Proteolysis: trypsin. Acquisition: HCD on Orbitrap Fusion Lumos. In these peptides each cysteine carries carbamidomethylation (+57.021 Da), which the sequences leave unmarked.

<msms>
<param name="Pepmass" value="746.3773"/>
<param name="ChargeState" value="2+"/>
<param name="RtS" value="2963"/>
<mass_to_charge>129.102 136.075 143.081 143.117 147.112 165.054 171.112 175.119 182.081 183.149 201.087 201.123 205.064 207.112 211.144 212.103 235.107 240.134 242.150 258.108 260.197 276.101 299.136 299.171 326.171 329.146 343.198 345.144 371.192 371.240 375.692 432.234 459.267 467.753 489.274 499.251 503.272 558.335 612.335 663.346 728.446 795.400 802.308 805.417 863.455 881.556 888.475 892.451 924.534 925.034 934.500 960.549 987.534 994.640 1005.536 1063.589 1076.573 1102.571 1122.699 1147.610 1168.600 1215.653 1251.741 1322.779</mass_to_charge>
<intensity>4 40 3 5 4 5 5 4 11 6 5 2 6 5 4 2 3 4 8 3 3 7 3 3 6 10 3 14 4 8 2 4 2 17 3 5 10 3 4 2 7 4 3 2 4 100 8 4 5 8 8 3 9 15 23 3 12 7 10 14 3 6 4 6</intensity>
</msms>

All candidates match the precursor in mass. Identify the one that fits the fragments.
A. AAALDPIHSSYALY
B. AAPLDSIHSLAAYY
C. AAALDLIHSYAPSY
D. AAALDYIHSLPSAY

Choice B (AAPLDSIHSLAAYY). Matched b and y ions by option: 2 for A, 10 for B, 3 for C and 2 for D.

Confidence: confident
Labelled peaks: 136.08 [Y immonium]; 143.08 [b2]; 182.08 [y1]; 240.13 [b3]; 326.17 [internal PLD]; 343.20 [internal SLAA]; 345.14 [y2]; 503.27 [b10^2]; 663.35 [internal PLDSIH]; 805.42 [b8]; 892.45 [b9]; 987.53 [b10-18]; 1005.54 [b10]; 1076.57 [b11]; 1147.61 [b12]